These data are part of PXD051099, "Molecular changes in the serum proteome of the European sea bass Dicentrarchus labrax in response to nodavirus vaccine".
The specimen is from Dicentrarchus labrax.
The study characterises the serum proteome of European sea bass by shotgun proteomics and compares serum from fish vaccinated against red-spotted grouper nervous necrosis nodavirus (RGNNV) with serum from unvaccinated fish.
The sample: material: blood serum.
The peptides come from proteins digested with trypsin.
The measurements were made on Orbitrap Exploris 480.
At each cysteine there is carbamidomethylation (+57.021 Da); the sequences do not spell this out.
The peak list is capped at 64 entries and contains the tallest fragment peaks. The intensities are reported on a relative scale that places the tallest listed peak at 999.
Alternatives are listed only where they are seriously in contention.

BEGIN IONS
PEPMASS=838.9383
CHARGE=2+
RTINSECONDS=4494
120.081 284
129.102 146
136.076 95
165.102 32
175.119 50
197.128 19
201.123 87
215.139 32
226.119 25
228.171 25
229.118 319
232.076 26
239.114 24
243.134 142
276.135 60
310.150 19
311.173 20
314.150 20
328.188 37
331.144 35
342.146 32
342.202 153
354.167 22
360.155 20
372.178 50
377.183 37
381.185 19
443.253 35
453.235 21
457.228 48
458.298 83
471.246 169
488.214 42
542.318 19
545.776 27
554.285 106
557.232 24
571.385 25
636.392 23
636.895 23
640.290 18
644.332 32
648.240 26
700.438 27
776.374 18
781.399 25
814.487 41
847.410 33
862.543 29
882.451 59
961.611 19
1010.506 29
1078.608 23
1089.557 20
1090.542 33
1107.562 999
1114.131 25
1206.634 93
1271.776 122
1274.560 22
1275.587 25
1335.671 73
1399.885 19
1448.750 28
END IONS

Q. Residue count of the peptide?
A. Number of residues: 14.

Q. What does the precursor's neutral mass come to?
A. 1675.862 Da, from (m/z − 1.00728) × 2.

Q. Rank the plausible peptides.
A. VEIEVPQTCSFIVR
Confidence: 99%

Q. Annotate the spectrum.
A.
1107.562 y9+
229.118 b2+
120.081 imm. F
471.246 b4+
342.202 b3+
243.134 int. EI
554.285 y9++
1206.634 y10+
201.123 a2+
1335.671 y11+
882.451 y7+
175.119 y1+
372.178 int. EIE
443.253 a4+
1090.542 y9-NH3+
215.139 int. EI-CO
1010.506 y8+
1448.750 y12+
545.776 y9-NH3++
781.399 y6+
226.119 int. PQ
354.167 int. EIE-H2O
453.235 b4-H2O+
1089.557 y9-H2O+
197.128 int. VP

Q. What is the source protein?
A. Vitellogenin domain-containing protein (apobb.1, A0A8C4GX89), residues 68 to 81; number of other genes with the same peptide: 1.